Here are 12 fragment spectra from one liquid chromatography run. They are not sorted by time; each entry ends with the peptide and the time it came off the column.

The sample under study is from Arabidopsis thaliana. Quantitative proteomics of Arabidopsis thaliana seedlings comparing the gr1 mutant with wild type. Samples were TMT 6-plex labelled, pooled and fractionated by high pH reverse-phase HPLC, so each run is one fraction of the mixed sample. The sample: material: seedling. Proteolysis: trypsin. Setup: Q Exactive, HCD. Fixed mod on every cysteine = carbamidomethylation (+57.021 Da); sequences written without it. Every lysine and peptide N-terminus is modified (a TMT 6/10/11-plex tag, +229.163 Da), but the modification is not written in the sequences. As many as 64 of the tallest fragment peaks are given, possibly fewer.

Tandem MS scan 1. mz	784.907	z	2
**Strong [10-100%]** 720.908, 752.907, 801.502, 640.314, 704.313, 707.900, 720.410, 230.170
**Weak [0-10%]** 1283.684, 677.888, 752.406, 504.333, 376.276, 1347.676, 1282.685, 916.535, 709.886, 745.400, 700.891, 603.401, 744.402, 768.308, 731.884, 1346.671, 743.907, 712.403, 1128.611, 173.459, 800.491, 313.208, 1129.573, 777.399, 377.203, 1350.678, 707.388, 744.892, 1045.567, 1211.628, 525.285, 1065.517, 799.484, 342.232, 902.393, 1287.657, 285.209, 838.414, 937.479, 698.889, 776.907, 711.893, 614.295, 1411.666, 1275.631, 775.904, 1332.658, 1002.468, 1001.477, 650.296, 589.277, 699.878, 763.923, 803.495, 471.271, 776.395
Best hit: M[+15.9949]M[+15.9949]EDPTVQK
How sure: 0.99
Fragment ions: 230.170 (whole tag), 376.276 (y1+), 377.203 (b1+), 504.333 (y2+), 603.401 (y3+), 704.313 (b4-CH4SO+), 752.907 (parent-CH4SO++), 768.308 (b4+), 775.904 (parent-H2O++), 776.395 (parent-NH3++), 801.502 (y5+), 916.535 (y6+), 1001.477 (b7-CH4SO+), 1045.567 (y7+), 1128.611 (y8-CH4SO+)
Retention time: 14.8 min

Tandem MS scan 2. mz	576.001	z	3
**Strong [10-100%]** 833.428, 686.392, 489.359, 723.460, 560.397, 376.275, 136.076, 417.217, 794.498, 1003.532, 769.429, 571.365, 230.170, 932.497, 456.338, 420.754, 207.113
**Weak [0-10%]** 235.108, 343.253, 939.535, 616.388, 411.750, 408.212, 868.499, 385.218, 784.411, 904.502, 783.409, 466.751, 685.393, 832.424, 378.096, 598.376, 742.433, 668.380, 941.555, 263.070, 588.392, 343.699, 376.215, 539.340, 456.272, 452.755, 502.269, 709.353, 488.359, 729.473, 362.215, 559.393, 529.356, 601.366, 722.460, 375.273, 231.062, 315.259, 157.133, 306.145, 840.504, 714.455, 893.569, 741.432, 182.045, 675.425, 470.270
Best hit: LIDDM[+15.9949]VAYALK
How sure: 0.99
Fragment ions: 136.076 (Imm-Y), 207.113 (internal-AY-CO), 230.170 (whole tag), 231.062 (internal-DD), 235.108 (internal-AY), 263.070 (internal-DM[+15.9949]), 306.145 (internal-AYA), 315.259 (a1+), 343.253 (b1+), 376.275 (y1+), 378.096 (internal-DDM[+15.9949]), 456.338 (b2+), 489.359 (y2+), 560.397 (y3+), 571.365 (b3+), 668.380 (b4-H2O+), 686.392 (b4+), 723.460 (y4+), 769.429 (b5-CH4SO+), 794.498 (y5+), 833.428 (b5+), 868.499 (b6-CH4SO+), 893.569 (y6+), 904.502 (a6+), 932.497 (b6+), 939.535 (b7-CH4SO+), 1003.532 (b7+)
Retention time: 30.9 min

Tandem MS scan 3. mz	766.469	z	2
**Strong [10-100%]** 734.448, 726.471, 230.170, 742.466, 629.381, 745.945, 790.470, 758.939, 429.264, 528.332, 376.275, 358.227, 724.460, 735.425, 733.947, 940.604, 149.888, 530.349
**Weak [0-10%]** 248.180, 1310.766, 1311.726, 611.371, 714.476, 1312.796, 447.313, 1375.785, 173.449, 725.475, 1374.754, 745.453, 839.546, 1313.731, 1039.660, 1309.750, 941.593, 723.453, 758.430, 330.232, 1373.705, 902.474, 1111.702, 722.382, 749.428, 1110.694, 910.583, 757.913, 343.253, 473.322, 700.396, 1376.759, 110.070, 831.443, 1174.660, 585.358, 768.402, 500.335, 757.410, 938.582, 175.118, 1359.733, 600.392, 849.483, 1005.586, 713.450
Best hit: QAVTIPVM[+15.9949]AK
How sure: 0.99
Fragment ions: 230.170 (whole tag), 330.232 (a1+), 358.227 (b1+), 376.275 (y1+), 429.264 (b2+), 447.313 (y2+), 500.335 (a3+), 528.332 (b3+), 530.349 (y3-CH4SO+), 611.371 (b4-H2O+), 629.381 (b4+), 724.460 (b5-H2O+), 726.471 (y5-CH4SO+), 742.466 (b5+), 790.470 (y5+), 938.582 (b7+), 940.604 (y7-CH4SO+)
Retention time: 21.7 min

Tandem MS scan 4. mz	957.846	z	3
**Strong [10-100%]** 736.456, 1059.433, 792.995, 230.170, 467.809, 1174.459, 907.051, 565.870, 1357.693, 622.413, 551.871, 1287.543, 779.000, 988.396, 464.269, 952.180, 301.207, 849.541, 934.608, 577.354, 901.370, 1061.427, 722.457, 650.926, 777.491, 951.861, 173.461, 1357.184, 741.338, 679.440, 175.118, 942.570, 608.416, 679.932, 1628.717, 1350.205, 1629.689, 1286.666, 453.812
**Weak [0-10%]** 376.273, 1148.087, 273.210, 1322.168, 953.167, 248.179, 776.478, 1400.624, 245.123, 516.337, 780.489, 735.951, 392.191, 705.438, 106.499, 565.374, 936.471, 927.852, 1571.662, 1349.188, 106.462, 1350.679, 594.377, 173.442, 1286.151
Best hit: AYLKPVLGGNIIDASCGSGMFSR
How sure: 0.99
Fragment ions: 175.118 (y1+), 230.170 (whole tag), 245.123 (y2-NH3+), 273.210 (a1+), 301.207 (b1+), 392.191 (y3-NH3+), 464.269 (b2+), 467.809 (b4++), 516.337 (b5++), 565.870 (b6++), 577.354 (b3+), 622.413 (b7++), 650.926 (b8++), 679.440 (b9++), 736.456 (b10++), 741.338 (y7+), 792.995 (b11++), 849.541 (b12++), 901.370 (y8+), 907.051 (b13++), 934.608 (b4+), 942.570 (b14++), 952.180 (parent-NH3+++), 988.396 (y9+), 1059.433 (y10+), 1148.087 (y20++), 1174.459 (y11+), 1286.151 (y22++), 1287.543 (y12+), 1400.624 (y13+), 1628.717 (y16+)
Retention time: 31.7 min

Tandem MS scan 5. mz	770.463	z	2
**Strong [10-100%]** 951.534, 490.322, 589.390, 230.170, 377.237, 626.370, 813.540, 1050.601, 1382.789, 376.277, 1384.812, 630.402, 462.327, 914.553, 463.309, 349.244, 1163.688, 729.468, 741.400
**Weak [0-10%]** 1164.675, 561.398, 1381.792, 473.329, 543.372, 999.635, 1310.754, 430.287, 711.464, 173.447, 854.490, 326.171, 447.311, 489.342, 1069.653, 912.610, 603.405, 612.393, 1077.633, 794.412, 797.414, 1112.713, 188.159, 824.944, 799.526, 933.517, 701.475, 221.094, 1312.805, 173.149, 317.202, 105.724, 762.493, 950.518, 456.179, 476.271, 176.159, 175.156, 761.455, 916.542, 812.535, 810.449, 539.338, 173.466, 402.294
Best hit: FIVPLDYSK
How sure: 0.99
Fragment ions: 230.170 (whole tag), 326.171 (internal-PLD), 349.244 (a1+), 376.277 (y1+), 377.237 (b1+), 462.327 (a2+), 463.309 (y2+), 476.271 (y6++), 490.322 (b2+), 561.398 (a3+), 589.390 (b3+), 626.370 (y3+), 741.400 (y4+), 761.455 (parent-H2O++), 799.526 (b5+), 854.490 (y5+), 914.553 (b6+), 933.517 (y6-H2O+), 951.534 (y6+), 1050.601 (y7+), 1163.688 (y8+)
Retention time: 32.2 min

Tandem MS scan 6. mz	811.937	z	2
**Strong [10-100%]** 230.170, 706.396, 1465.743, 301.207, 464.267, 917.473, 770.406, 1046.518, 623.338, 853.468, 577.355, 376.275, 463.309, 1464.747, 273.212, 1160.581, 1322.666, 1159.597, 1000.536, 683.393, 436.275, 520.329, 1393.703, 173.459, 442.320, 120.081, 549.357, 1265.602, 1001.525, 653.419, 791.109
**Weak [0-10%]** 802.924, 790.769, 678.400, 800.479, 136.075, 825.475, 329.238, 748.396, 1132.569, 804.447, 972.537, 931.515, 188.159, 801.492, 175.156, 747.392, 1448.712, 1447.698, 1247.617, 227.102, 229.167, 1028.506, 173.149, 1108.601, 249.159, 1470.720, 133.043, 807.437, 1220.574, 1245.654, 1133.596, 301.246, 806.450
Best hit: AYLEFFCSK
How sure: 0.99
Fragment ions: 120.081 (Imm-F), 133.043 (Imm-C(cam)), 136.075 (Imm-Y), 230.170 (whole tag), 273.212 (a1+), 301.207 (b1+), 376.275 (y1+), 436.275 (a2+), 463.309 (y2+), 464.267 (b2+), 549.357 (a3+), 577.355 (b3+), 623.338 (y3+), 678.400 (a4+), 706.396 (b4+), 770.406 (y4+), 802.924 (parent-H2O++), 825.475 (a5+), 853.468 (b5+), 917.473 (y5+), 972.537 (a6+), 1000.536 (b6+), 1028.506 (y6-H2O+), 1046.518 (y6+), 1159.597 (y7+), 1322.666 (y8+)
Retention time: 33.1 min

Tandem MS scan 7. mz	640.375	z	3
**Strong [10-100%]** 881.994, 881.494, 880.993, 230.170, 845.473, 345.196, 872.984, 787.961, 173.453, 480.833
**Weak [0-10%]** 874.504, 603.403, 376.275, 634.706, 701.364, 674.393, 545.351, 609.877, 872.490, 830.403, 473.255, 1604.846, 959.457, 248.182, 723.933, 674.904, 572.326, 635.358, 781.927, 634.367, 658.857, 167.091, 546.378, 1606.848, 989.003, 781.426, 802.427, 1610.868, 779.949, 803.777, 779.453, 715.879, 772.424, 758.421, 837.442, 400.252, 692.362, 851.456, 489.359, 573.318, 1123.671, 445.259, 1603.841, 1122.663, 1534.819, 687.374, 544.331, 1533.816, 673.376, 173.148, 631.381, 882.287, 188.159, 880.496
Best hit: DQVEEEKGGLK
How sure: 0.99
Fragment ions: 230.170 (whole tag), 345.196 (b1+), 376.275 (y1+), 445.259 (a2+), 473.255 (b2+), 480.833 (y5++), 489.359 (y2+), 544.331 (a3+), 545.351 (y6++), 546.378 (y3+), 572.326 (b3+), 603.403 (y4+), 609.877 (y7++), 634.367 (parent-H2O+++), 634.706 (parent-NH3+++), 658.857 (b7++), 674.393 (y8++), 687.374 (b8++), 701.364 (b4+), 715.879 (b9++), 723.933 (y9++), 772.424 (b10++), 779.453 (y10-NH3++), 779.949 (y10-NH3++ 13C), 787.961 (y10++), 830.403 (b5+), 959.457 (b6+)
Retention time: 17.6 min

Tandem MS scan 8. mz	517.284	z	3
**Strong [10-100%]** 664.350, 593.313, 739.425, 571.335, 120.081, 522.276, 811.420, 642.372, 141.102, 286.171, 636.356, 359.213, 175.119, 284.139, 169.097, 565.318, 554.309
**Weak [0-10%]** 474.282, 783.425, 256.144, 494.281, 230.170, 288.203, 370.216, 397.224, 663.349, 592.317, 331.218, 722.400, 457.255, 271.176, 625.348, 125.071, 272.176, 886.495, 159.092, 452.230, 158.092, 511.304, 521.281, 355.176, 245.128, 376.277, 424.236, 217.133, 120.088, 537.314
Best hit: EYAAFPAPWLR
How sure: 0.99
Fragment ions: 120.081 (Imm-F), 141.102 (internal-PA-CO), 158.092 (y1-NH3+), 159.092 (Imm-W), 169.097 (internal-PA), 175.119 (y1+), 217.133 (internal-FP-CO), 230.170 (whole tag), 245.128 (internal-FP), 256.144 (internal-PW-CO), 271.176 (y2-NH3+), 284.139 (internal-PW), 286.171 (y4++), 288.203 (y2+), 331.218 (a1+), 355.176 (internal-APW), 359.213 (b1+), 370.216 (y6++), 397.224 (internal-PWL), 452.230 (internal-PAPW), 457.255 (y3-NH3+), 474.282 (y3+), 494.281 (a2+), 522.276 (b2+), 554.309 (y4-NH3+), 565.318 (a3+), 571.335 (y4+), 593.313 (b3+), 625.348 (y5-NH3+), 636.356 (a4+), 642.372 (y5+), 664.350 (b4+), 722.400 (y6-NH3+), 739.425 (y6+), 783.425 (a5+), 811.420 (b5+), 886.495 (y7+)
Retention time: 32.8 min

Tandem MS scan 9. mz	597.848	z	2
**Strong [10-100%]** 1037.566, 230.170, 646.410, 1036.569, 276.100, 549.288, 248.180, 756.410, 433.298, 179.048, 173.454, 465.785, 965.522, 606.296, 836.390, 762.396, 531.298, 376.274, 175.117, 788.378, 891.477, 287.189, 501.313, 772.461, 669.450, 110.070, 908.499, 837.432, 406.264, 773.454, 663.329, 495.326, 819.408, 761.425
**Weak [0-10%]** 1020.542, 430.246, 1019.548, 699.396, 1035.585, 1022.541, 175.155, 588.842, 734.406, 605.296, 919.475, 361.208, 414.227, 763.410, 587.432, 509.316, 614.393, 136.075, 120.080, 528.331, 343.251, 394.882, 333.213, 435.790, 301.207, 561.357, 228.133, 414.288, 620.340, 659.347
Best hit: GFDGGVGK
How sure: 0.99
Fragment ions: 120.080 (Imm-F), 230.170 (whole tag), 287.189 (b1+), 376.274 (y1+), 406.264 (a2+), 433.298 (y2+), 549.288 (b3+), 588.842 (parent-H2O++), 646.410 (y5+), 663.329 (b5+), 734.406 (a6+), 761.425 (y6+), 762.396 (b6+), 819.408 (b7+), 891.477 (y7-NH3+), 908.499 (y7+)
Retention time: 19.2 min

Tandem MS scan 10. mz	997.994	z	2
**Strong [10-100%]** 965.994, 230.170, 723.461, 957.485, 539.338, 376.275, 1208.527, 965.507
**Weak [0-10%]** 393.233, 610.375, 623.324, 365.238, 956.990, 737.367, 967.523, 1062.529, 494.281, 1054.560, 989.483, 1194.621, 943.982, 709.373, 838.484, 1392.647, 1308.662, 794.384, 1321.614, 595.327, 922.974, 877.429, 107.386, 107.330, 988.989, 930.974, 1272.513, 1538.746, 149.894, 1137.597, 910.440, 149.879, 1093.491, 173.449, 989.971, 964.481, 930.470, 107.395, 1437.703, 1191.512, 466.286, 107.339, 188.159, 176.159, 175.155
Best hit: YTENGM[+15.9949]SEDLAYK
How sure: 0.99
Fragment ions: 230.170 (whole tag), 365.238 (a1+), 376.275 (y1+), 393.233 (b1+), 466.286 (a2+), 494.281 (b2+), 539.338 (y2+), 595.327 (a3+), 610.375 (y3+), 623.324 (b3+), 709.373 (a4+), 723.461 (y4+), 737.367 (b4+), 794.384 (b5+), 838.484 (y5+), 877.429 (b6-CH4SO+), 965.994 (parent-CH4SO++), 967.523 (y6+), 988.989 (parent-H2O++), 989.483 (parent-NH3++), 1054.560 (y7+), 1093.491 (b8-CH4SO+), 1137.597 (y8-CH4SO+), 1194.621 (y9-CH4SO+), 1208.527 (b9-CH4SO+), 1272.513 (b9+), 1308.662 (y10-CH4SO+), 1321.614 (b10-CH4SO+), 1392.647 (b11-CH4SO+), 1437.703 (y11-CH4SO+), 1538.746 (y12-CH4SO+)
Retention time: 21.1 min

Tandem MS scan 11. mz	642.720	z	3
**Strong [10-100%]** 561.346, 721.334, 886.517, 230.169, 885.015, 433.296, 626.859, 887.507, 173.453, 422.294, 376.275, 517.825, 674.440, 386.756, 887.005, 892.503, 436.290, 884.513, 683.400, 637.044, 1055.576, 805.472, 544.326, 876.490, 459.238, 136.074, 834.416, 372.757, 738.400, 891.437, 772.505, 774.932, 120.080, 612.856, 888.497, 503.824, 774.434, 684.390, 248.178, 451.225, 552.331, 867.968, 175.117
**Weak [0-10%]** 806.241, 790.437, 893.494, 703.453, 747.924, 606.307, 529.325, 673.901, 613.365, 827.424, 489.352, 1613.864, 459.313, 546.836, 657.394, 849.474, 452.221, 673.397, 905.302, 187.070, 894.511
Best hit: KGQVYSMLQGK
How sure: 0.99
Fragment ions: 136.074 (Imm-Y), 230.169 (whole tag), 376.275 (y1+), 386.756 (b3++), 433.296 (y2+), 436.290 (b4++), 517.825 (b5++), 544.326 (y3-NH3+), 552.331 (b6-H2O++), 561.346 (y3+), 626.859 (b7++), 637.044 (parent-NH3+++), 674.440 (y4+), 683.400 (b8++), 772.505 (b3+), 805.472 (y5+), 892.503 (y6+), 1055.576 (y7+)
Retention time: 23.9 min

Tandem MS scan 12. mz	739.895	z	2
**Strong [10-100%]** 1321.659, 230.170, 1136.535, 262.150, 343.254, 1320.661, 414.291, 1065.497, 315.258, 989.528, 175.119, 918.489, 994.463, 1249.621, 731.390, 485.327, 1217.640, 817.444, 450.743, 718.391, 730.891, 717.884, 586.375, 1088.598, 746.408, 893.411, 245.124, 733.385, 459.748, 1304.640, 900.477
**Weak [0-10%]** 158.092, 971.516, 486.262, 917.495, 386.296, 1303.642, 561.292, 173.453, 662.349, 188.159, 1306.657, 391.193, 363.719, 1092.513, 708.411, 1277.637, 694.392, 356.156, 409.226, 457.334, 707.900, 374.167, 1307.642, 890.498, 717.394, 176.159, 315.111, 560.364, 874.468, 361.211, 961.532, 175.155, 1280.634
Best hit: LAATCATAVESR
How sure: 0.99
Fragment ions: 158.092 (y1-NH3+), 175.119 (y1+), 230.170 (whole tag), 245.124 (y2-NH3+), 262.150 (y2+), 315.258 (a1+), 343.254 (b1+), 374.167 (y3-NH3+), 386.296 (a2+), 391.193 (y3+), 414.291 (b2+), 457.334 (a3+), 485.327 (b3+), 586.375 (b4+), 662.349 (y6+), 730.891 (parent-H2O++), 731.390 (parent-H2O++ 13C), 733.385 (y7+), 746.408 (b5+), 817.444 (b6+), 890.498 (a7+), 893.411 (y8+), 900.477 (b7-H2O+), 918.489 (b7+), 961.532 (a8+), 971.516 (b8-H2O+), 989.528 (b8+), 994.463 (y9+), 1065.497 (y10+), 1088.598 (b9+), 1136.535 (y11+), 1217.640 (b10+)
Retention time: 18.2 min